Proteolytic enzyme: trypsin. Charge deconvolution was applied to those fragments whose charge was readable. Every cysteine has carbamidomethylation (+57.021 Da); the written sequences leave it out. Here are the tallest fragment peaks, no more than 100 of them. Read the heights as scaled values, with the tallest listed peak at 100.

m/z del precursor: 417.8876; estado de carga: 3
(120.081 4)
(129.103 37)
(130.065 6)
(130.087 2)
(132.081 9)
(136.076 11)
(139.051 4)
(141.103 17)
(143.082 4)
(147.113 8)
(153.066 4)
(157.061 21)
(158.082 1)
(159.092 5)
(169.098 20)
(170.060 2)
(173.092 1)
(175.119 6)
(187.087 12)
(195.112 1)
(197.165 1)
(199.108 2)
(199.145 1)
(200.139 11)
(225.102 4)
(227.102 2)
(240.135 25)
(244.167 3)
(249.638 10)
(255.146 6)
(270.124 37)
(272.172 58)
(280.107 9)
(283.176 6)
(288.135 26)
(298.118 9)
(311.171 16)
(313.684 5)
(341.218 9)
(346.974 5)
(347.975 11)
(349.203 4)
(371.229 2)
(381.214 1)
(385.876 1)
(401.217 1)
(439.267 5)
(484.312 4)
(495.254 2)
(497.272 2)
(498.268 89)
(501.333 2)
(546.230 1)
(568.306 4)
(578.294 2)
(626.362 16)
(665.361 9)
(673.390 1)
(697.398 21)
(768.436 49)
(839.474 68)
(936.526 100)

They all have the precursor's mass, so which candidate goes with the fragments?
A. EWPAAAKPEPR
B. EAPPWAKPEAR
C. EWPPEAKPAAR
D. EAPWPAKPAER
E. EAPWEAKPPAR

A.

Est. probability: 0.99
Interpreted peaks: PA-CO internal 141.103, AA internal 143.082, imm W 159.092, PA internal 169.098, y1+ 175.119, PE-CO internal 199.108, AK internal 200.139, PE internal 227.102, PAA internal 240.135, y4++ 249.638, y2-NH3+ 255.146, y2+ 272.172, a2+ 288.135, b2-H2O+ 298.118, PAAA internal 311.171, y5++ 313.684, y6++ 349.203, y3+ 401.217, PAAAK internal 439.267, y4+ 498.268, y5+ 626.362, y6+ 697.398, y7+ 768.436, y8+ 839.474, y9+ 936.526